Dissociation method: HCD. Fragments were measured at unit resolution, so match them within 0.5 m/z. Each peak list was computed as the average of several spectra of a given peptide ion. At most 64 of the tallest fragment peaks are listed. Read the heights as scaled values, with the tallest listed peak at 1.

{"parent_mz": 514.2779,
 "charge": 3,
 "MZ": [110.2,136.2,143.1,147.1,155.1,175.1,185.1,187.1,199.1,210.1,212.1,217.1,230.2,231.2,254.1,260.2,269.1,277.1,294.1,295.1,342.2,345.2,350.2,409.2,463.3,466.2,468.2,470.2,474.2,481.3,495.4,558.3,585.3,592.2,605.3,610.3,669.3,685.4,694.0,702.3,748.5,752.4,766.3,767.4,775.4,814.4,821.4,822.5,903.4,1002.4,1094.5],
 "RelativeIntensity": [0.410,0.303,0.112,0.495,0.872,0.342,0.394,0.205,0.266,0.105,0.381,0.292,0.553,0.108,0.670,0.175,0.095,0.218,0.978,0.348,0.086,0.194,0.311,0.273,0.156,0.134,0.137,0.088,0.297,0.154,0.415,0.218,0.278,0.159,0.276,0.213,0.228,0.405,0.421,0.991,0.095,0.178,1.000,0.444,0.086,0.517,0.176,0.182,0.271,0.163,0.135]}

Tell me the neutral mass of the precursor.
It comes to 1539.812 Da, via (m/z − 1.00728) × 3.

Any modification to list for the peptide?
Yes. Present: oxidation on M13.

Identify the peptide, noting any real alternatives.
GPGTLLVHPFLDM[Oxidation]K (secure)

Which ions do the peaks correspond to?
{"147.1": "y1", "294.1": "y2", "409.2": "y3", "669.3": "y5", "766.3": "y6", "903.4": "y7", "1002.4": "y8", "558.3": "y9++", "694.0": "y12++", "495.4": "y13+++", "155.1": "b2", "212.1": "b3", "775.4": "b8", "277.1": "y2-NH3", "110.2": "Imm-H", "767.4": "y6 13C"}